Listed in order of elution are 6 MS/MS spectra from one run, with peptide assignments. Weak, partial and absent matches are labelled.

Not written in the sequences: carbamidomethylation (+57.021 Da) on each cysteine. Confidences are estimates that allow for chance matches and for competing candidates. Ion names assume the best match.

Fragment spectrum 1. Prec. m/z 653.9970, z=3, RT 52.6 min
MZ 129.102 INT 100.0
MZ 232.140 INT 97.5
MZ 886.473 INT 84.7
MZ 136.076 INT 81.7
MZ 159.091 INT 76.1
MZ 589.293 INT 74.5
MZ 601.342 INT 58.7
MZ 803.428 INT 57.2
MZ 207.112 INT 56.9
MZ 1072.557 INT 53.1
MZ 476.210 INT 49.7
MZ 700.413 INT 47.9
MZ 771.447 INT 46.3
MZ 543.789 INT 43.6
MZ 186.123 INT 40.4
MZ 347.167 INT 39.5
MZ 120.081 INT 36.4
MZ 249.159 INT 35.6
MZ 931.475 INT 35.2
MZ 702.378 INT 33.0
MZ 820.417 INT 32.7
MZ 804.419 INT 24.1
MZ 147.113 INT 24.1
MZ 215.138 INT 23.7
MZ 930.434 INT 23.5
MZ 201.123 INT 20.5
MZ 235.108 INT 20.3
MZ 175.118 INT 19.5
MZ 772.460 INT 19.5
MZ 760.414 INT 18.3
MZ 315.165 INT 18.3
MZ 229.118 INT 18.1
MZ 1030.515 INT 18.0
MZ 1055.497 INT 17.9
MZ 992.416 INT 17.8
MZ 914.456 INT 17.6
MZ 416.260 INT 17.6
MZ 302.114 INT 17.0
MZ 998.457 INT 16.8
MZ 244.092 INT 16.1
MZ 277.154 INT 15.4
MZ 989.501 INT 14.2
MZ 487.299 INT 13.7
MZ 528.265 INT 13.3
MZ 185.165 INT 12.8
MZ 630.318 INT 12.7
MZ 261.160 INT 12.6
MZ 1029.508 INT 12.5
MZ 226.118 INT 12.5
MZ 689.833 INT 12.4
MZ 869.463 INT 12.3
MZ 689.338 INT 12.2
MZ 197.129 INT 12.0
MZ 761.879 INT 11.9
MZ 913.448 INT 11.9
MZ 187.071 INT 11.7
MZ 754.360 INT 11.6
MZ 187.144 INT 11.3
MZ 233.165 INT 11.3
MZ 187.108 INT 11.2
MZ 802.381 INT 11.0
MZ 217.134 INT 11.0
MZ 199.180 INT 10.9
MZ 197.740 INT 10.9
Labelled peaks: 175.118 = y1 +R, 232.140 = y2 +G, 347.167 = y3 +N(+0.98), 476.210 = y4 +E, 589.293 = y5 +L, 702.378 = y6 +L, 803.428 = y7 +T, 931.475 = y8 +Q, 186.123 = b2 +GK, 315.165 = b3 +E, 630.318 = b6 +PFA, 802.381 = b8 +GD, 930.434 = b9 +Q, 1029.508 = b10 +V, 914.456 = y8-NH3, 244.092 = int. AGD, 120.081 = F immonium
ID: GKEPFAGDQVQTLLEN(+0.98)GR
ID confidence: near certain
Modifications: deamidation on N16; Chemical formula: C84H134N24O30; Backbone bonds with an ion: 13 of 17; Observed mass: 1958.969 Da; Stretches of unproven order: G1-K2, P4-A6, G7-D8

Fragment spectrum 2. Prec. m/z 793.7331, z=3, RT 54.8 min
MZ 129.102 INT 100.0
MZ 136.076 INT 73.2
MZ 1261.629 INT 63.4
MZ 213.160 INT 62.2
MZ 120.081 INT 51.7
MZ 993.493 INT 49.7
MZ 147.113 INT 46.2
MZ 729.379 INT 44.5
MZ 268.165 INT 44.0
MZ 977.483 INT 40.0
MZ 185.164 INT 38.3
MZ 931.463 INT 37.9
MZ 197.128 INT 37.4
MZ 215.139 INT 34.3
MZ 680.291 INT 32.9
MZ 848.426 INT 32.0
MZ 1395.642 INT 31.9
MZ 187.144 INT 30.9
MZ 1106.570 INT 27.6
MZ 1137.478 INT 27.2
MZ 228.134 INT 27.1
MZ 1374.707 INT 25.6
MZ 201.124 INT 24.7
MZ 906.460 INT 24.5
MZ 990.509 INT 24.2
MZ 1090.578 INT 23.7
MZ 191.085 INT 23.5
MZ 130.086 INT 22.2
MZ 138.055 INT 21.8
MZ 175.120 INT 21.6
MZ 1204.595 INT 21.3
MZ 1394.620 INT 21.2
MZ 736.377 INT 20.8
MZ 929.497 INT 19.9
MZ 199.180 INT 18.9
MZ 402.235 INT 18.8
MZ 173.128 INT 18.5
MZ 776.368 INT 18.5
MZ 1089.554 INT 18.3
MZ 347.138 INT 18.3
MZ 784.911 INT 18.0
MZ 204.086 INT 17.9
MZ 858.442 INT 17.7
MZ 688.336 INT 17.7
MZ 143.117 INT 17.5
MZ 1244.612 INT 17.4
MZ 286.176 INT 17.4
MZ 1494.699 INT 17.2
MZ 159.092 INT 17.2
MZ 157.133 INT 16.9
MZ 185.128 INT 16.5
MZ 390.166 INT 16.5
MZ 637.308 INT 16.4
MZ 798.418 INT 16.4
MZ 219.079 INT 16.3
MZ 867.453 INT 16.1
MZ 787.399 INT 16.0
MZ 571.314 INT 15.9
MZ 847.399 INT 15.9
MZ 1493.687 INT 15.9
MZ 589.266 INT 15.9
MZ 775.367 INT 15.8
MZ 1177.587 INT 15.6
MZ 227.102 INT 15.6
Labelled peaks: 147.113 = y1 +K, 993.493 = y8, 1106.570 = y9 +L, 219.079 = b2 +M(+15.99)A, 347.138 = b3 +Q, 589.266 = b5 +EI, 688.336 = b6 +V, 637.308 = b11 2+, 129.102 = y1-H2O, 130.086 = y1-NH3, 1089.554 = y9-NH3, 191.085 = a2
ID: M(+15.99)AQEIVQKEEALALLM(+31.99)EQEK
ID confidence: toss-up
Observed mass: 2378.177 Da

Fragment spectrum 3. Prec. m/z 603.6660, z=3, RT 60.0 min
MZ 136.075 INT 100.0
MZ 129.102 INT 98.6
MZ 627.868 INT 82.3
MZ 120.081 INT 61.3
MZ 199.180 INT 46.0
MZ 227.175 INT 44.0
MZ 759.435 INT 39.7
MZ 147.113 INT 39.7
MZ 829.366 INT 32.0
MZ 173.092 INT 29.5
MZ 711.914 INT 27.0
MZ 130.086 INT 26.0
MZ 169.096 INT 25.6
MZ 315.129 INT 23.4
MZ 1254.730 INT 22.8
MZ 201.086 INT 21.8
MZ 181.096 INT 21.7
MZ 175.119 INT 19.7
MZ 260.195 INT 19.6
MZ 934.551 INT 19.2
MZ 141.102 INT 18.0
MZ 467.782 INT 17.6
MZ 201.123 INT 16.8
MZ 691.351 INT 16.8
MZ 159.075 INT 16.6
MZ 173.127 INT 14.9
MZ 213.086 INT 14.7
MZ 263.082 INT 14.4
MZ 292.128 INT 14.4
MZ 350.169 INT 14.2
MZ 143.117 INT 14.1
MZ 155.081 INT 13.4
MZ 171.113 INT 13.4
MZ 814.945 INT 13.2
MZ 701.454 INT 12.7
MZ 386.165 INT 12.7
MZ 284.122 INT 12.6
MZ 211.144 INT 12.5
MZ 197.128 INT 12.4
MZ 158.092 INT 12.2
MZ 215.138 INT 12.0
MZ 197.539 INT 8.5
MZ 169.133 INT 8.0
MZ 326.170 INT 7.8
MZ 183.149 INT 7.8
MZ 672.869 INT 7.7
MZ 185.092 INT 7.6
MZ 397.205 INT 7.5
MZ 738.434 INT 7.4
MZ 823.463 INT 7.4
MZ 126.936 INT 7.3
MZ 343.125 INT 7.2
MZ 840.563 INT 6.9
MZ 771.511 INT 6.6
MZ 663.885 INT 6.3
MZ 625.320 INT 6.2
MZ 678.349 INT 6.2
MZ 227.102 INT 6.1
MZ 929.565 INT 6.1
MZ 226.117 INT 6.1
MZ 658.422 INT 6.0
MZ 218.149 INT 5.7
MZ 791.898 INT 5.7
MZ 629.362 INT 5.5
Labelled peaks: 147.113 = y1 +K, 260.195 = y2 +L, 701.454 = y6, 929.565 = y8 +EV, 1254.730 = y11 +PDL, 627.868 = y11 2+, 711.914 = y13 2+ +PA, 201.086 = b2 +AE, 315.129 = b3 +N, 386.165 = b4 +A, 129.102 = y1-H2O, 130.086 = y1-NH3, 173.092 = a2, 284.122 = int. APD, 326.170 = int. PDL, 397.205 = int. APDL, 625.320 = int. PDLEVA
ID: AENAPAPDLEVAIKELK as its M+1 isotope
ID confidence: near certain
Modifications: none; Chemical formula: C80H134N20O27; Backbone bonds with an ion: 8 of 16; Observed mass: 1807.976 Da (M+1 peak); Stretches of unproven order: A1-E2, P5-A6, P7-L9, E10-V11, A12-E15

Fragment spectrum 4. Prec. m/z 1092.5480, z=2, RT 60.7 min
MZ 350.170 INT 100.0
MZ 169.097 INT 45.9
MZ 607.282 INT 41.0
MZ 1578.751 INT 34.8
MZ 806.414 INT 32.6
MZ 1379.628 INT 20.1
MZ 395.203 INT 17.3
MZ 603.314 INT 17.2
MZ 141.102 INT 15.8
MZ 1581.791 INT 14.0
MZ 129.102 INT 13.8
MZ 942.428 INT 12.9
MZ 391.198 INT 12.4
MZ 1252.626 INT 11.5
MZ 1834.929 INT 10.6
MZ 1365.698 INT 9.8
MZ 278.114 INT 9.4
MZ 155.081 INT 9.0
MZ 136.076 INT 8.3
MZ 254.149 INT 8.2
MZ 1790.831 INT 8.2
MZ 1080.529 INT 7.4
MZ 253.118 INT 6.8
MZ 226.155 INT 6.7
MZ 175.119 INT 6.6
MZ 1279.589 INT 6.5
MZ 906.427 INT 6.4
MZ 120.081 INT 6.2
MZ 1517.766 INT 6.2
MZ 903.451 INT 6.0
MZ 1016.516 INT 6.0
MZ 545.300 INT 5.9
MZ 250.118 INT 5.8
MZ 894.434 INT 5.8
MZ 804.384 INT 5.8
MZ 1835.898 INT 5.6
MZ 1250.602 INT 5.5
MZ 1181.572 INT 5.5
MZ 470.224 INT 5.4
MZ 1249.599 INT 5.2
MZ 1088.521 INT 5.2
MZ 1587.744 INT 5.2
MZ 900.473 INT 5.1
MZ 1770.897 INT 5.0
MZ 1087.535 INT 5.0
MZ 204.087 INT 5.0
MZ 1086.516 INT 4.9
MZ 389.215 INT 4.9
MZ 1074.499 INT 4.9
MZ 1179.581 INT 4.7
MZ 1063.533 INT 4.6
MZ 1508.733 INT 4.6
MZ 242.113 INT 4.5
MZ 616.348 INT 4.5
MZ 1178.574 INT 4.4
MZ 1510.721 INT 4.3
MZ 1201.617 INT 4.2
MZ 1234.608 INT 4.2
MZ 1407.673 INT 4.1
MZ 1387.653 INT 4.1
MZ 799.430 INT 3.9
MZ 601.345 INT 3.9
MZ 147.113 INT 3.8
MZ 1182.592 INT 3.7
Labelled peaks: 253.118 = y2 +AY, 350.170 = y3 +P, 603.314 = y6 +PGV, 616.348 = b6, 894.434 = b8 +YD, 1080.529 = b10 +SV, 1181.572 = b11 +T, 1252.626 = b12 +A, 1365.698 = b13 +I, 1581.791 = b15 +TD, 1834.929 = b18 +PGV, 1387.653 = y14-H2O, 1234.608 = b12-H2O, 254.149 = int. PGV, 136.076 = Y immonium
ID: AKVM(+15.99)AVYDSVTAITDPGVPAY
ID confidence: very likely
Modifications: oxidation on M4; Chemical formula: C98H154N22O32S; Backbone bonds with an ion: 9 of 20; Observed mass: 2183.081 Da; Stretches of unproven order: A1-V6, Y7-D8, S9-V10, T14-D15, P16-V18, A20-Y21

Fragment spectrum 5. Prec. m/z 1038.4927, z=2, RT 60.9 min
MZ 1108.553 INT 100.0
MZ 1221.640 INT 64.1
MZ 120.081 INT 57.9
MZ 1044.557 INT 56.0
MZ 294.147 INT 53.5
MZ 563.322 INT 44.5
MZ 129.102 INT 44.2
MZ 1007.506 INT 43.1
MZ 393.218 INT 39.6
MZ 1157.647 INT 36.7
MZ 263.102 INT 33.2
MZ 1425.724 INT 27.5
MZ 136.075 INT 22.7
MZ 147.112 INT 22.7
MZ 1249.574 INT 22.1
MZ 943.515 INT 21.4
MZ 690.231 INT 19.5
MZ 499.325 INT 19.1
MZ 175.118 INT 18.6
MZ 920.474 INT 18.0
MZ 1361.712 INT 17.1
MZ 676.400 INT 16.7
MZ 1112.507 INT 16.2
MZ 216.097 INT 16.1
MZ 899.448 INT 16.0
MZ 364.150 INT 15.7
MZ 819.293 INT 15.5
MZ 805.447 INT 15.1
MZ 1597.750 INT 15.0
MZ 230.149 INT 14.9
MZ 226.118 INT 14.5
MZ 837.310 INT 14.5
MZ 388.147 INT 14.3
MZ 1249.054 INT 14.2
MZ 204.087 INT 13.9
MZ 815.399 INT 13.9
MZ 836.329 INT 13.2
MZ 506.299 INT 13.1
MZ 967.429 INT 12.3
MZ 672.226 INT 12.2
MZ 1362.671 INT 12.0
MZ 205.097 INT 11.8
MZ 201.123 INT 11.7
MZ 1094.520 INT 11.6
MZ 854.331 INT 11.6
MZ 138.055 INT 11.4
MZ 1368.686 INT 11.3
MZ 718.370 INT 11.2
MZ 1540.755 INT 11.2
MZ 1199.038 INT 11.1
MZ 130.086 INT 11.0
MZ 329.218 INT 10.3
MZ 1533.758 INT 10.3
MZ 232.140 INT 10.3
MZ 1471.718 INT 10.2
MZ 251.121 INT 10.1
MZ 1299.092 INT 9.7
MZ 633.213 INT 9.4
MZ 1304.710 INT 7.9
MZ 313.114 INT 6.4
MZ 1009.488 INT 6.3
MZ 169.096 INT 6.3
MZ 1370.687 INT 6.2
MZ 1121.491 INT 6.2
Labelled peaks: 147.112 = y1 +K, 294.147 = y2 +M(+15.99), 393.218 = y3 +V, 506.299 = y4 +L, 563.322 = y5 +G, 676.400 = y6 +L, 805.447 = y7 +E, 920.474 = y8 +D, 1007.506 = y9 +S, 1108.553 = y10 +T, 1221.640 = y11 +I, 1425.724 = y13 +GF, 1540.755 = y14 +D, 263.102 = b2 +FD, 364.150 = b3 +T, 854.331 = b8, 129.102 = y1-H2O, 130.086 = y1-NH3, 230.149 = y2-CH4SO, 329.218 = y3-CH4SO, 499.325 = y5-CH4SO, 1044.557 = y10-CH4SO, 1304.710 = y12-CH4SO, 633.213 = b6-NH3, 690.231 = b7-NH3, 837.310 = b8-NH3, 205.097 = int. GF, 216.097 = int. TN, 388.147 = int. DTNG, 120.081 = F immonium
ID: FDTNGDGFITSDELGLVM(+15.99)K as its M+1 isotope
ID confidence: near certain
Modifications: oxidation on M18; Chemical formula: C90H139N21O33S; Backbone bonds with an ion: 15 of 18; Observed mass: 2074.971 Da (M+1 peak); Stretches of unproven order: F1-D2, N4-G5, G7-F8

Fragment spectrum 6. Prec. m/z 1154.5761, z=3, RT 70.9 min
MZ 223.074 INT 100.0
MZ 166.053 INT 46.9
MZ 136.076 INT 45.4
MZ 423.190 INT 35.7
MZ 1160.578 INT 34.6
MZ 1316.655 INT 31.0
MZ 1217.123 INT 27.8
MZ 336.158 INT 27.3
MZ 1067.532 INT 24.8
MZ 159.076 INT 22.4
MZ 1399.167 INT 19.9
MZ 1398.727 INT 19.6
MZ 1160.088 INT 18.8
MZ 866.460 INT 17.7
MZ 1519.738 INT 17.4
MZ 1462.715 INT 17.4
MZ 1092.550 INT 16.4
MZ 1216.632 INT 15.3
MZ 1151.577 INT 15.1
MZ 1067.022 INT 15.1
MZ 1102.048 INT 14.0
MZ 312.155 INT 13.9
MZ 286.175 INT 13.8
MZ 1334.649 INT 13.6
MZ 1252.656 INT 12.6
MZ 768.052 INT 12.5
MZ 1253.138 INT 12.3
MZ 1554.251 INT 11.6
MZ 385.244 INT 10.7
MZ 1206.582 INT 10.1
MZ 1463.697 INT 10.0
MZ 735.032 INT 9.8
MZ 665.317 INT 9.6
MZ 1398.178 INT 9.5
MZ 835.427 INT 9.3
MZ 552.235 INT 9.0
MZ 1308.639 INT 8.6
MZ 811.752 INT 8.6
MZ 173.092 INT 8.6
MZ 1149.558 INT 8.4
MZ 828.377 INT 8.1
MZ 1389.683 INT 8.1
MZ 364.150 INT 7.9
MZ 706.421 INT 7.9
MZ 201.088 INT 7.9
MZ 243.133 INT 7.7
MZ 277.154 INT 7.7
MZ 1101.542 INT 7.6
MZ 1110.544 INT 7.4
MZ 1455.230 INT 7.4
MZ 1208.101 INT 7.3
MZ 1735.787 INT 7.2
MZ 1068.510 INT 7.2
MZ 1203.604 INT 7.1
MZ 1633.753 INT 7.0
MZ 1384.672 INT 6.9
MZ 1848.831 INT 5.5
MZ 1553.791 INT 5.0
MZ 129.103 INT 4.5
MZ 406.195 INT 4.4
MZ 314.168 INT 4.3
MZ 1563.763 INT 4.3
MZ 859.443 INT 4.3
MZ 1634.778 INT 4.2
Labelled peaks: 166.053 = y1 +M(+15.99), 223.074 = y2 +G, 336.158 = y3 +L, 423.190 = y4 +S, 552.235 = y5 +E, 665.317 = y6 +L, 828.377 = y7 +Y, 173.092 = b2 +TA, 286.175 = b3 +I, 385.244 = b4 +V, 706.421 = b7 +IAH, 866.460 = b8 +C, 1092.550 = b10 +PE, 1149.558 = b11 +G, 1206.582 = b12 +G, 1334.649 = b13 +Q, 1462.715 = b14 +Q, 1519.738 = b15 +G, 1633.753 = b16 +N, 1848.831 = b18 +TN, 1067.022 = b21 2+ +KGV, 1110.544 = b22 2+ +S, 1160.088 = b23 2+ +V, 1216.632 = b24 2+ +I, 1316.655 = b26 2+ +AE, 1398.178 = b27 2+ +Y, 159.076 = y2-CH4SO, 1101.542 = b22-H2O 2+, 1102.048 = b22-NH3 2+, 1151.577 = b23-NH3 2+, 1208.101 = b24-NH3 2+, 1389.683 = b27-NH3 2+, 1553.791 = b30-H2O 2+, 1554.251 = b30-NH3 2+, 201.088 = int. AE, 243.133 = int. LE, 277.154 = int. YL, 314.168 = int. IAE, 364.150 = int. AEY, 406.195 = int. EYL, 136.076 = Y immonium, 1067.532 = b21 2+ isotope, 1217.123 = b24 2+ isotope
ID: TAIVIAHCPEGGQQGNTNKGVSVIAEYLESLGM(+15.99) as its M+2 isotope
ID confidence: near certain
Modifications: oxidation on M33; Chemical formula: C147H239N41O51S2; Backbone bonds with an ion: 24 of 32; Observed mass: 3460.706 Da (M+2 peak); Stretches of unproven order: T1-A2, I5-H7, P9-E10, T17-N18, K19-V21, A25-E26

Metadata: Protease: trypsin. Ion dissociation was performed by HCD.